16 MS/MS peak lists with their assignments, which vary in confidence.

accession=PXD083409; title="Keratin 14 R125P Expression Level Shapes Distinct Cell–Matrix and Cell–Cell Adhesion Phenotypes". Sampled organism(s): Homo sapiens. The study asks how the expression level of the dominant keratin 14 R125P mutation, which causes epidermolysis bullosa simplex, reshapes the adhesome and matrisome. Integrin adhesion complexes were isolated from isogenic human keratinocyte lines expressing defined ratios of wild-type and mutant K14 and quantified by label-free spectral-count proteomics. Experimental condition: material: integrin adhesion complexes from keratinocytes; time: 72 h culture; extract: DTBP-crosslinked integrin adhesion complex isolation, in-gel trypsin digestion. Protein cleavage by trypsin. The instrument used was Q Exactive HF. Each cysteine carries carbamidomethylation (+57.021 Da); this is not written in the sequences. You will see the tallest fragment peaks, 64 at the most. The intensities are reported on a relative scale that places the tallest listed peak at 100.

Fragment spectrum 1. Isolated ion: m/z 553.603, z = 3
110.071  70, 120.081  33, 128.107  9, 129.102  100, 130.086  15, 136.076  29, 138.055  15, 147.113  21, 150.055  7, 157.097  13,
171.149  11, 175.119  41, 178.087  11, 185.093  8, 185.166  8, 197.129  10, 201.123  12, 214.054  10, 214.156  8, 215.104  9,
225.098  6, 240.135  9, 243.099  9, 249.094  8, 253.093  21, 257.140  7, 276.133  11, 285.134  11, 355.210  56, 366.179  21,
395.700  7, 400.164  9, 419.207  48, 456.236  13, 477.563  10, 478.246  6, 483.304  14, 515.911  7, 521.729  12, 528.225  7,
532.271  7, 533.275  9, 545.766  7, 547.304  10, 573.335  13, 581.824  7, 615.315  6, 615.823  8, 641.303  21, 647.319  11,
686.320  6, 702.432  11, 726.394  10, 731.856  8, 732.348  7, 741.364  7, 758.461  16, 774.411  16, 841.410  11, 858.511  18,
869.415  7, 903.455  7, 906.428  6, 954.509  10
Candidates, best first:
1. IDHFQLDNEKPM[+15.9949]R (99%)
Labelled peaks:
175.12: y1 +R
419.21: y3 +PM[+15.9949]
547.30: y4 +K
395.70: y6²⁺ +NE
647.32: y10²⁺
515.91: y12³⁺ +DH
366.18: b3 +IDH
641.30: b5 +FQ
869.42: b7 +LD
355.21: y3-CH4SO
483.30: y4-CH4SO
726.39: y6-CH4SO
615.32: y10-CH4SO²⁺
201.12: a2
532.27: p-CH4SO³⁺
400.16: internal-DHF
528.23: internal-DHFQ
110.07: imm(H)
120.08: imm(F)

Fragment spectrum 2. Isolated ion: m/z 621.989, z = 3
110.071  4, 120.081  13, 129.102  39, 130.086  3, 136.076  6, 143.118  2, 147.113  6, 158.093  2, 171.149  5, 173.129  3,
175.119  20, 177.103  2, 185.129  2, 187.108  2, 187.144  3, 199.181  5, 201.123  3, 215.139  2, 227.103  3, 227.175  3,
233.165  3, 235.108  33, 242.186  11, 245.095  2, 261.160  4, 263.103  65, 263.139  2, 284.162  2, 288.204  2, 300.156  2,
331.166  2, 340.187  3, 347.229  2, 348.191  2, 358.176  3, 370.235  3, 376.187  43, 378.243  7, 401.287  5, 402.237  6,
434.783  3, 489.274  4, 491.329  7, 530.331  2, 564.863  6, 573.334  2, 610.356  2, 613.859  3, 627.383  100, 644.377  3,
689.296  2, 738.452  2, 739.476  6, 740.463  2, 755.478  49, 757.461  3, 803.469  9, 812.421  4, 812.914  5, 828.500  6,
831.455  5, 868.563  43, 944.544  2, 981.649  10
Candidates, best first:
1. QCIASETASLPM[+15.9949]IVSIK (90%)
Labelled peaks:
147.11: y1 +K
347.23: y3 +SI
803.47: y7
402.24: y7²⁺
689.30: b6
129.10: y1-H2O
130.09: y1-NH3
242.19: y2-H2O
215.14: y4-NH3²⁺
739.48: y7-CH4SO

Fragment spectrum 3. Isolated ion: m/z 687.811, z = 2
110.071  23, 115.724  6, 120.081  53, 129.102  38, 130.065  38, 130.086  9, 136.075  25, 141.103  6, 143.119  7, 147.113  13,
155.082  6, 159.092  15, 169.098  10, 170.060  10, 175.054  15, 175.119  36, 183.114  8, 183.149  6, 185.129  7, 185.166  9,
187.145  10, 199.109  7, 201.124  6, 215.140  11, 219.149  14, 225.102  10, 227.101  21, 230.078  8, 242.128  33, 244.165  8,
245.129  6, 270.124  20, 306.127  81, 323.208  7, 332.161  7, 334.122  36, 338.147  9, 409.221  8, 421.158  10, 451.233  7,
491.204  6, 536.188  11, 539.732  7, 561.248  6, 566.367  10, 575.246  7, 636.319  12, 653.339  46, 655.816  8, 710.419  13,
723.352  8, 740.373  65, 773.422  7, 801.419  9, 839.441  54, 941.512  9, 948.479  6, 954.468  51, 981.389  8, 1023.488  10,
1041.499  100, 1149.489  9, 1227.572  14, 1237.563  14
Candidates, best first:
1. M[+15.9949]WSDVSPFSFR (99%)
Labelled peaks:
175.12: y1 +R
409.22: y3 +SF
653.34: y5 +PF
740.37: y6 +S
839.44: y7 +V
954.47: y8 +D
1041.50: y9 +S
1227.57: y10 +W
334.12: b2 +M[+15.9949]W
421.16: b3 +S
536.19: b4 +D
636.32: y5-NH3
723.35: y6-NH3
1023.49: y9-H2O
270.12: b2-CH4SO
306.13: a2
655.82: p-CH4SO²⁺
245.13: internal-PF
332.16: internal-SPF
120.08: imm(F)
159.09: imm(W)

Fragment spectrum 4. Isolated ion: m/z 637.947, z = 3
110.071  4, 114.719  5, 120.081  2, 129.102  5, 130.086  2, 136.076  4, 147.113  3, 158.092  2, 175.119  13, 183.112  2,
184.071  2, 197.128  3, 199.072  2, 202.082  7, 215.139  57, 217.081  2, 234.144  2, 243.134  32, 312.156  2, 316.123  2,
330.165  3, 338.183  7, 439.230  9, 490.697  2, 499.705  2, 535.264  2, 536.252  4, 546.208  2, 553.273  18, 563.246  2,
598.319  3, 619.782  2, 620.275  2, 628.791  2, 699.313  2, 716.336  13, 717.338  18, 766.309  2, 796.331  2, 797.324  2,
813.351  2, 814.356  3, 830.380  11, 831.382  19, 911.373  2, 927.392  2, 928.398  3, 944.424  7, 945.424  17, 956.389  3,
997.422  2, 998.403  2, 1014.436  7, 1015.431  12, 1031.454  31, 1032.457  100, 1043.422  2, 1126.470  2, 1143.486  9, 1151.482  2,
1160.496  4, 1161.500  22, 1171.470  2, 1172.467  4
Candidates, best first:
1. TFREEQCEAHNEFSK (90%)
Labelled peaks:
147.11: y1 +K
234.14: y2 +S
1151.48: b9
766.31: b12²⁺ +HNE
129.10: y1-H2O
130.09: y1-NH3
944.42: y8-NH3
110.07: imm(H)
120.08: imm(F)

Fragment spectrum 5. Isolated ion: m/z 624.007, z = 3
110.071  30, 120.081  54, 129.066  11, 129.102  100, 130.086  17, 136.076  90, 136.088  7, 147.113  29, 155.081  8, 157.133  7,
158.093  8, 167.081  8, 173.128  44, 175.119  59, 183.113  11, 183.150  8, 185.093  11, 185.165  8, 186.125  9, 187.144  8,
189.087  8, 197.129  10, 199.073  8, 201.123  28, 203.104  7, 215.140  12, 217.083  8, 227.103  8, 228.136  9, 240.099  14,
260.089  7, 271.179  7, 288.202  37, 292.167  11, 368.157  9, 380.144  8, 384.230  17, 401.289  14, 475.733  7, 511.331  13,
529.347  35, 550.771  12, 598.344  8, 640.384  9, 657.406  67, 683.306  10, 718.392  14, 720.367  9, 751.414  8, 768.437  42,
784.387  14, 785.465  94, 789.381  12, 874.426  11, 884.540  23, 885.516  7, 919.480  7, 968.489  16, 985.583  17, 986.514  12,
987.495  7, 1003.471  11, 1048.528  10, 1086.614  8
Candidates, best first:
1. YKYSELTTVQQQLIR (98%)
Labelled peaks:
175.12: y1 +R
288.20: y2 +I
401.29: y3 +L
529.35: y4 +Q
657.41: y5 +Q
785.47: y6 +Q
884.54: y7 +V
985.58: y8 +T
292.17: b2 +YK
784.39: b6
158.09: y1-NH3
271.18: y2-NH3
640.38: y5-NH3
768.44: y6-NH3
173.13: internal-TV-CO
183.11: internal-TV-H2O
185.09: internal-TT-H2O
187.14: internal-LT-CO
189.09: internal-SE-CO
197.13: internal-LT-H2O
199.07: internal-SE-H2O
201.12: internal-TV
203.10: internal-TT
215.14: internal-LT
217.08: internal-SE
228.14: internal-VQ
380.14: internal-YSE
136.08: imm(Y)

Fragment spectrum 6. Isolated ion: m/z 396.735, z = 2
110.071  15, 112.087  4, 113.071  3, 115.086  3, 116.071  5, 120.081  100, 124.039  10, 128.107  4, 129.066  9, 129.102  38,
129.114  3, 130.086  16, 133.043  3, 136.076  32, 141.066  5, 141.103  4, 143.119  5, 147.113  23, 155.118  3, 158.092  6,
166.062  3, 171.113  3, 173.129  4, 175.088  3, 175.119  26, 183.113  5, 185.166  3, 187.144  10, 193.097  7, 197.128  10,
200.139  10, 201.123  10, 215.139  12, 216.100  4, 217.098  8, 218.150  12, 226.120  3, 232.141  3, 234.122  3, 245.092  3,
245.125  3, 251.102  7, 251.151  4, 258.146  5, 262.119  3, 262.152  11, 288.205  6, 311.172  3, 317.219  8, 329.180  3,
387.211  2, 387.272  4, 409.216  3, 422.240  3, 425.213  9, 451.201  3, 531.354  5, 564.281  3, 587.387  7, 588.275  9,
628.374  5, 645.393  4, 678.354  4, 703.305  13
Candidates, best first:
1. VTIGGFAK (75%)
2. FNISLAK (10%)
3. another sequence or form (15%)
More than one sequence is compatible with the scan.
Labelled peaks (top candidate):
147.11: y1 +K
218.15: y2 +A
422.24: y4 +GF
201.12: b2 +VT
129.10: y1-H2O
130.09: y1-NH3
200.14: y2-H2O
183.11: b2-H2O
173.13: a2
262.12: internal-GGF
329.18: internal-TIGG
120.08: imm(F)

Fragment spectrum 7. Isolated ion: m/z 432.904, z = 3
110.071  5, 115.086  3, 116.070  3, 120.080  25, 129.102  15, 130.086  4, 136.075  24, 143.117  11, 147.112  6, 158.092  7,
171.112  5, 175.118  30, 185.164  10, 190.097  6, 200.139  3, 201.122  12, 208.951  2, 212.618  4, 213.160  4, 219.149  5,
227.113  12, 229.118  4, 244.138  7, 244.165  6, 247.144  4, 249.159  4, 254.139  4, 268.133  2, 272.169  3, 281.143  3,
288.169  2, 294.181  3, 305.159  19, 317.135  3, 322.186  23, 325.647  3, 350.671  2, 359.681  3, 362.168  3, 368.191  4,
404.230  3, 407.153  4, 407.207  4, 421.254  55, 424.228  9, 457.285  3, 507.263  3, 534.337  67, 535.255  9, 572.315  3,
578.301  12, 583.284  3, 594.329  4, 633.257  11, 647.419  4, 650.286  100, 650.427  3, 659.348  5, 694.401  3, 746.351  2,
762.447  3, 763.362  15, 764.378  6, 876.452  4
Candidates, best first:
1. SRYQDILVFR (90%)
Labelled peaks:
175.12: y1 +R
322.19: y2 +F
421.25: y3 +V
534.34: y4 +L
647.42: y5 +I
762.45: y6 +D
244.14: b2 +SR
535.26: b4 +YQ
268.13: b4²⁺
650.29: b5 +D
325.65: b5²⁺
763.36: b6 +I
876.45: b7 +L
158.09: y1-NH3
305.16: y2-NH3
404.23: y3-NH3
227.11: b2-NH3
633.26: b5-NH3
317.14: b5-NH3²⁺
507.26: a4
185.16: internal-LV-CO
201.12: internal-DI-CO
213.16: internal-LV
219.15: internal-VF-CO
229.12: internal-DI
247.14: internal-VF
407.15: internal-YQD
120.08: imm(F)
136.08: imm(Y)

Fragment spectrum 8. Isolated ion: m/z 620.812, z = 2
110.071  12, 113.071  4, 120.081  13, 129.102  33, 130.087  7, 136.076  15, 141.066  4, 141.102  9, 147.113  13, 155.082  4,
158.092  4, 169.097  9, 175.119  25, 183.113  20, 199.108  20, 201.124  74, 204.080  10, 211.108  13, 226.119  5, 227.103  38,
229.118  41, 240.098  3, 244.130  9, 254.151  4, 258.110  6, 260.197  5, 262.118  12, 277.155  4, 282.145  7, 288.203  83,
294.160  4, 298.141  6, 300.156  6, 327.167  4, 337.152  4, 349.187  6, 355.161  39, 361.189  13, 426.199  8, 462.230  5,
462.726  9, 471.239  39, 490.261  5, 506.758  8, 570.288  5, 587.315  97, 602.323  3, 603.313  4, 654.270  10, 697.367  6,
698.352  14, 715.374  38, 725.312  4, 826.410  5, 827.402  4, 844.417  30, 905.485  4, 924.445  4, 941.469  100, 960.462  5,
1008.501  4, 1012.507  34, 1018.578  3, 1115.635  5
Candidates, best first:
1. EVAPEQPSDLR (99%)
Labelled peaks:
175.12: y1 +R
288.20: y2 +L
490.26: y4 +SD
587.32: y5 +P
294.16: y5²⁺
715.37: y6 +Q
844.42: y7 +E
941.47: y8 +P
471.24: y8²⁺
1012.51: y9 +A
506.76: y9²⁺
229.12: b2 +EV
300.16: b3 +A
158.09: y1-NH3
570.29: y5-NH3
697.37: y6-H2O
698.35: y6-NH3
349.19: y6-H2O²⁺
826.41: y7-H2O
924.45: y8-NH3
462.23: y8-H2O²⁺
462.73: y8-NH3²⁺
211.11: b2-H2O
282.15: b3-H2O
201.12: a2
141.10: internal-AP-CO
169.10: internal-AP
199.11: internal-PE-CO
226.12: internal-QP
227.10: internal-PE
240.10: internal-EQ-H2O
258.11: internal-EQ
298.14: internal-APE
337.15: internal-PEQ-H2O
355.16: internal-PEQ
426.20: internal-APEQ
654.27: internal-PEQPSD

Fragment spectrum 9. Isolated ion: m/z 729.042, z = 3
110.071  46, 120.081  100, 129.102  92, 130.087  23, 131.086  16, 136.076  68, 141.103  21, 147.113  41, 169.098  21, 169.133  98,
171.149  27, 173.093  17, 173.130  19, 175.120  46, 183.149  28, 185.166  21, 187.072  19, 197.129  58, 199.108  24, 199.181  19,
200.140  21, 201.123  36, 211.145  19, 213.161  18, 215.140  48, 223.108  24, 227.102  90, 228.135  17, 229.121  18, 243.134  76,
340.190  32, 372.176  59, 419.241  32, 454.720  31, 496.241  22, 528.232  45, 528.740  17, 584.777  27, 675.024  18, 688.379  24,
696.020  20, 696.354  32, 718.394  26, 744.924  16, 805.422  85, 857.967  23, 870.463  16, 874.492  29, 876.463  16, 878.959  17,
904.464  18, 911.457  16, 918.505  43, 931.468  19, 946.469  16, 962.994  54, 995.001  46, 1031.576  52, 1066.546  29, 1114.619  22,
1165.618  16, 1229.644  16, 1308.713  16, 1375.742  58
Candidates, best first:
1. VPPATAFEGHM[+15.9949]LLSGLEPFR (90%)
Labelled peaks:
175.12: y1 +R
419.24: y3 +PF
718.39: y6 +GLE
805.42: y7 +S
918.51: y8 +L
946.47: y17²⁺
995.00: y18²⁺ +P
696.02: y19³⁺ +P
197.13: b2 +VP
1308.71: y12-CH4SO
169.13: a2
110.07: imm(H)
120.08: imm(F)
696.35: y19³⁺ M+1

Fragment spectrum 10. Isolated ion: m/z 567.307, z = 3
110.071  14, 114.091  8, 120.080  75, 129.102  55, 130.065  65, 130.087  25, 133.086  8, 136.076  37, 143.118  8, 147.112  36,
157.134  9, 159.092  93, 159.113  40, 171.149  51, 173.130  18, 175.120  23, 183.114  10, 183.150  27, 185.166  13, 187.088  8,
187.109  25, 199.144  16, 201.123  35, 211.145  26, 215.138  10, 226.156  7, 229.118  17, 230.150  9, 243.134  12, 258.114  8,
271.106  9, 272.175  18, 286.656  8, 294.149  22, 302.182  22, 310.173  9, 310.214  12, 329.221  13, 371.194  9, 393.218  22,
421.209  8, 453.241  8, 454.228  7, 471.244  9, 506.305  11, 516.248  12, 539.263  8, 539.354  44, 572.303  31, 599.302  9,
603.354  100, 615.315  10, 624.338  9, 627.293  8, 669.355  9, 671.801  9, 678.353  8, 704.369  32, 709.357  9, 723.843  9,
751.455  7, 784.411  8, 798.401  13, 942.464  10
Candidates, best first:
1. EVLEQAGAWIPLVM[+15.9949]K (99%)
Labelled peaks:
147.11: y1 +K
294.15: y2 +M[+15.9949]
393.22: y3 +V
506.31: y4 +L
603.35: y5 +P
302.18: y5²⁺
229.12: b2 +EV
471.24: b4 +LE
599.30: b5 +Q
798.40: b8 +AGA
129.10: y1-H2O
130.09: y1-NH3
230.15: y2-CH4SO
329.22: y3-CH4SO
539.35: y5-CH4SO
453.24: b4-H2O
709.36: b7-H2O
201.12: a2
310.21: internal-PLV
371.19: internal-LEQ
159.09: imm(W)

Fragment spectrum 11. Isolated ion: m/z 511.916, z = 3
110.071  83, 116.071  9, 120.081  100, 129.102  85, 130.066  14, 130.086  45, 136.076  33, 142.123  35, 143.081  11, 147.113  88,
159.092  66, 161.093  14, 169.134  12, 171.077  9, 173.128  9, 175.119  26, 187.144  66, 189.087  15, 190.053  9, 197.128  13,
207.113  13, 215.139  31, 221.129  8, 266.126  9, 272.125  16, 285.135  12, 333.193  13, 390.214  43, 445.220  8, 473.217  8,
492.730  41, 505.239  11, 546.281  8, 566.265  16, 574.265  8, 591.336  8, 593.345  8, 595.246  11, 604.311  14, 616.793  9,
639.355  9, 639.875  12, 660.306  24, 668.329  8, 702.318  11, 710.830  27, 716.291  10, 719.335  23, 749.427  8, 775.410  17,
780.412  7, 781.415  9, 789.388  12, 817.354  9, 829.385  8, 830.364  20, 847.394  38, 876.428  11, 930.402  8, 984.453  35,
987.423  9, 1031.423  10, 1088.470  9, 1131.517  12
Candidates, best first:
1. ITSTFHQDVDGWK (99%)
Labelled peaks:
147.11: y1 +K
333.19: y2 +W
390.21: y3 +G
505.24: y4 +D
604.31: y5 +V
719.34: y6 +D
847.39: y7 +Q
984.45: y8 +H
492.73: y8²⁺
1131.52: y9 +F
566.27: y9²⁺
616.79: y10²⁺ +T
660.31: y11²⁺ +S
710.83: y12²⁺ +T
215.14: b2 +IT
129.10: y1-H2O
130.09: y1-NH3
702.32: y6-NH3
829.39: y7-H2O
830.36: y7-NH3
197.13: b2-H2O
187.14: a2
161.09: internal-TS-CO
171.08: internal-TS-H2O
189.09: internal-TS
266.13: internal-HQ
272.13: internal-VDG
285.14: internal-FH
473.22: internal-STFH
110.07: imm(H)
120.08: imm(F)
159.09: imm(W)

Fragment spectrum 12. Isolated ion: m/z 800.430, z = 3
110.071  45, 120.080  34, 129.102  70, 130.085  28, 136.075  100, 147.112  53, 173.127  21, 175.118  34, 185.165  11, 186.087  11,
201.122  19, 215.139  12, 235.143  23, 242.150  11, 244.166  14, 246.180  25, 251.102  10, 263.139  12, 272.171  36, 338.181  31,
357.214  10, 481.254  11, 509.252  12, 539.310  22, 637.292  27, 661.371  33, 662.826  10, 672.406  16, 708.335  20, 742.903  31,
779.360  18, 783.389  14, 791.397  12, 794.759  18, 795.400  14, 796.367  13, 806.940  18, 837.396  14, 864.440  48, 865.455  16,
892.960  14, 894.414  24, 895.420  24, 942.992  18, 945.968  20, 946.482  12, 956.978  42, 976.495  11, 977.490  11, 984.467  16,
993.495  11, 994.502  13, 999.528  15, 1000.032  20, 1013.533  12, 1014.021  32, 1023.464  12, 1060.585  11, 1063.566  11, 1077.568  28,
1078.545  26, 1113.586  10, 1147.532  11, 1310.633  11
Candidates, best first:
1. RPTRPLEVGAPFYQDGQLQVK (99%)
Labelled peaks:
147.11: y1 +K
246.18: y2 +V
244.17: y4²⁺ +LQ
672.41: y6 +GQ
1078.55: y9 +YQD
539.31: b10²⁺
661.37: b12²⁺ +PF
742.90: b13²⁺ +Y
806.94: b14²⁺ +Q
864.44: b15²⁺ +D
892.96: b16²⁺ +G
956.98: b17²⁺ +Q
1013.53: b18²⁺ +L
1077.57: b19²⁺ +Q
129.10: y1-H2O
130.09: y1-NH3
357.21: y3-NH3
1014.02: y18-H2O²⁺
1113.59: y20-NH3²⁺
338.18: b3-NH3
1060.59: b10-NH3
794.76: p-NH3³⁺
186.09: internal-GQ
242.15: internal-QL
120.08: imm(F)
136.08: imm(Y)

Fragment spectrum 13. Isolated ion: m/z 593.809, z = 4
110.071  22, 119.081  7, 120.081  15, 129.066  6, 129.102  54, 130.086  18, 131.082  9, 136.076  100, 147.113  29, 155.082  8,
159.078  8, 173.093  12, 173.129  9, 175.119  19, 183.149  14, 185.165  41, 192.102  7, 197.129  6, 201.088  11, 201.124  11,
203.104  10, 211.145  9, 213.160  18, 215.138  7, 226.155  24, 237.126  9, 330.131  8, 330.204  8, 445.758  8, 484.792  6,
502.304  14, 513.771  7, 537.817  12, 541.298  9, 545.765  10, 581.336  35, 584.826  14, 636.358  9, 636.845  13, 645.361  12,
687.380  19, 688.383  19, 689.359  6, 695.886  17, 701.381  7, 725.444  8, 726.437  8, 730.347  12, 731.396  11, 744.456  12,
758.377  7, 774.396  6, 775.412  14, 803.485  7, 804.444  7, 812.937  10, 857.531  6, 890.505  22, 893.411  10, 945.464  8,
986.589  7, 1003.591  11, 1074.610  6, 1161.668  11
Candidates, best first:
1. LVTEM[+15.9949]GTYATQSALSSSRPTKK (99%)
Labelled peaks:
147.11: y1 +K
890.51: y8
445.76: y8²⁺
1003.59: y9 +L
502.30: y9²⁺
537.82: y10²⁺ +A
1161.67: y11 +S
581.34: y11²⁺
645.36: y12²⁺ +Q
695.89: y13²⁺ +T
731.40: y14²⁺ +A
812.94: y15²⁺ +Y
213.16: b2 +LV
129.10: y1-H2O
130.09: y1-NH3
636.36: y12-H2O²⁺
636.85: y12-NH3²⁺
687.38: y13-NH3²⁺
730.35: b7-H2O
893.41: b8-H2O
185.17: a2
131.08: internal-GT-CO
155.08: internal-AT-H2O
159.08: internal-GT
173.09: internal-AT
173.13: internal-VT-CO
201.12: internal-VT
136.08: imm(Y)

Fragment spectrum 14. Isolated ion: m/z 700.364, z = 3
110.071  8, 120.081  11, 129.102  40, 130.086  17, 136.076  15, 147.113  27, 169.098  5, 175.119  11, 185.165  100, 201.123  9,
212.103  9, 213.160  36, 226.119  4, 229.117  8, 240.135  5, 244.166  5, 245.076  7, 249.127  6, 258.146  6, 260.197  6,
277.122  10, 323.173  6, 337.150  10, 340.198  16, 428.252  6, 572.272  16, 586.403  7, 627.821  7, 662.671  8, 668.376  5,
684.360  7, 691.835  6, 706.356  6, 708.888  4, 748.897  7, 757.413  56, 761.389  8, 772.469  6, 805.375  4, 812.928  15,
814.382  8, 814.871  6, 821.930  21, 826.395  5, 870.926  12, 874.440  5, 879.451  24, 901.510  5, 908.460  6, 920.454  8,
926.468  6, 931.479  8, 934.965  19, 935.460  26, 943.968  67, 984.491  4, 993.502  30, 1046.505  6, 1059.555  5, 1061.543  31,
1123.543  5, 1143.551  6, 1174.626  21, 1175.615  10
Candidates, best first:
1. IVEDEPNKICEADRVAIK (99%)
Labelled peaks:
147.11: y1 +K
260.20: y2 +I
586.40: y5 +RVA
772.47: y7 +AD
901.51: y8 +E
1061.54: y9 +C
1174.63: y10 +I
708.89: y12²⁺ +NK
757.41: y13²⁺ +P
821.93: y14²⁺ +E
879.45: y15²⁺ +D
943.97: y16²⁺ +E
993.50: y17²⁺ +V
662.67: y17³⁺
213.16: b2 +IV
920.45: b16²⁺
129.10: y1-H2O
130.09: y1-NH3
748.90: y13-NH3²⁺
812.93: y14-H2O²⁺
870.93: y15-NH3²⁺
934.97: y16-H2O²⁺
935.46: y16-NH3²⁺
984.49: y17-H2O²⁺
826.40: b14-H2O²⁺
185.17: a2
201.12: internal-VE-CO
212.10: internal-PN
229.12: internal-VE
245.08: internal-ED
340.20: internal-PNK

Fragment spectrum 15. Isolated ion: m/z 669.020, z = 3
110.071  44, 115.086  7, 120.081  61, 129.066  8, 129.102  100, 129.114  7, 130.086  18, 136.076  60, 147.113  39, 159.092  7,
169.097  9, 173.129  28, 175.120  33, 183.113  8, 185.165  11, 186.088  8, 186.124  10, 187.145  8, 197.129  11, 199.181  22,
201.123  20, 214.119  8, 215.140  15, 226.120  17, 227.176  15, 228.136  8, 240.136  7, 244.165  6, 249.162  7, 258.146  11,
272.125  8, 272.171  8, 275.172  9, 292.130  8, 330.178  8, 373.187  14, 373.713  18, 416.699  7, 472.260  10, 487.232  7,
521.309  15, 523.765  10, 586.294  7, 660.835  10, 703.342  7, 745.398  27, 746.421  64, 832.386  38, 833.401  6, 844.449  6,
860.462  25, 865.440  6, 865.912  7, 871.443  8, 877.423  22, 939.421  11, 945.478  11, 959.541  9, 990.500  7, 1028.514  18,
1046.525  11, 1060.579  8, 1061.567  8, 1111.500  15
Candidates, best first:
1. LKAM[+15.9949]DQEITVNPQFVQK (99%)
Labelled peaks:
147.11: y1 +K
275.17: y2 +Q
521.31: y4 +FV
746.42: y6 +PQ
373.71: y6²⁺
860.46: y7 +N
959.54: y8 +V
1060.58: y9 +T
703.34: b6
832.39: b7 +E
416.70: b7²⁺
945.48: b8 +I
1046.53: b9 +T
523.77: b9²⁺
129.10: y1-H2O
130.09: y1-NH3
258.15: y2-NH3
1028.51: b9-H2O
373.19: internal-PQF
472.26: internal-PQFV
487.23: internal-NPQF
120.08: imm(F)

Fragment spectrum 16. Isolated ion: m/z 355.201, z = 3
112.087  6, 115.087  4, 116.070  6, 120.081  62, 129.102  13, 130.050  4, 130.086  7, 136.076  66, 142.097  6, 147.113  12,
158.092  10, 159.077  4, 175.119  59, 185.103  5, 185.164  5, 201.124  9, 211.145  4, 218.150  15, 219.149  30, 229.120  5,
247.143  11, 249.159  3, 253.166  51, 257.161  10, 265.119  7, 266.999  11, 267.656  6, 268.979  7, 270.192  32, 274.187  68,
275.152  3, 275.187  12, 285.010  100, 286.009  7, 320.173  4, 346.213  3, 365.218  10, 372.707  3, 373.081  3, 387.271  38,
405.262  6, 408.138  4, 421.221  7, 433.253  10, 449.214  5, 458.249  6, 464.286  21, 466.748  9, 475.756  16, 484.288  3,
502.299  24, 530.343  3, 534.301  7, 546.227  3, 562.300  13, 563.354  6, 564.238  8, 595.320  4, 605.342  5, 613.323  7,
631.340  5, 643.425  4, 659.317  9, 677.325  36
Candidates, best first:
1. LRYEDLVR (99%)
Labelled peaks:
175.12: y1 +R
274.19: y2 +V
387.27: y3 +L
502.30: y4 +D
631.34: y5 +E
475.76: y7²⁺ +RY
270.19: b2 +LR
433.25: b3 +Y
562.30: b4 +E
677.33: b5 +D
158.09: y1-NH3
257.16: y2-NH3
484.29: y4-H2O
466.75: y7-H2O²⁺
253.17: b2-NH3
659.32: b5-H2O
405.26: a3
534.30: a4
201.12: internal-DL-CO
229.12: internal-DL
320.17: internal-RY
408.14: internal-YED
449.21: internal-RYE
564.24: internal-RYED
112.09: imm(R-NH3)
136.08: imm(Y)